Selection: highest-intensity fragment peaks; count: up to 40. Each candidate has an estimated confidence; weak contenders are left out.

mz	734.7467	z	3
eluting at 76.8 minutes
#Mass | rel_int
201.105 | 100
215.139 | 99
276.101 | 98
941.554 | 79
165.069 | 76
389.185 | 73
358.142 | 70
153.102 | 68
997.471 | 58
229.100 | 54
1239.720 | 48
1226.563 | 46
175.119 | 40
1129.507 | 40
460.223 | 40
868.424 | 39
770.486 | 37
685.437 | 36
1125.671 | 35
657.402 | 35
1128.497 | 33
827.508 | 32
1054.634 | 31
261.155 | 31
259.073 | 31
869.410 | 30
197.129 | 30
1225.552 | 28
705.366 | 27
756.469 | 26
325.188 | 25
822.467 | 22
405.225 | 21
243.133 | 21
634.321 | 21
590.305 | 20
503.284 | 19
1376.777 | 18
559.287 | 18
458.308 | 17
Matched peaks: 175.12: y1 +R; 458.31: y4 +AVL; 685.44: y7 +GAV; 756.47: y8 +A; 827.51: y9 +A; 941.55: y10 +N; 1054.63: y11 +I; 1125.67: y12 +A; 1239.72: y13 +N; 1376.78: y14 +H; 822.47: y17++ +PGI; 276.10: b2 +M[+15.9949]Q; 389.19: b3 +L; 460.22: b4 +A; 559.29: b5 +V; 259.07: b2-NH3; 325.19: b3-CH4SO; 405.23: internal PGIH; 590.31: internal PGIHNA
Proposed peptide: M[+15.9949]QLAVPGIHNAINAAGAVAVLR
P(correct): 99%
Monoisotopic mass: 2201.2103 Da | Explained intensity: 42% | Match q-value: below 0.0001 | Order taken from the database: M1-Q2, P6-I8, G16-V18, A19-L21
Looks chimeric with: ELPMEYAMELNK [z=2] - 243.13: b2; 261.16: y2; 503.28: y4; 634.32: y5; 868.42: y7; 997.47: y8; 1225.55: y10

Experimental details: Sample species: Microbacterium sp. Sample details: strain: HG3. Peptides were generated by digestion with trypsin. Mass spectrometer used: Q Exactive HF.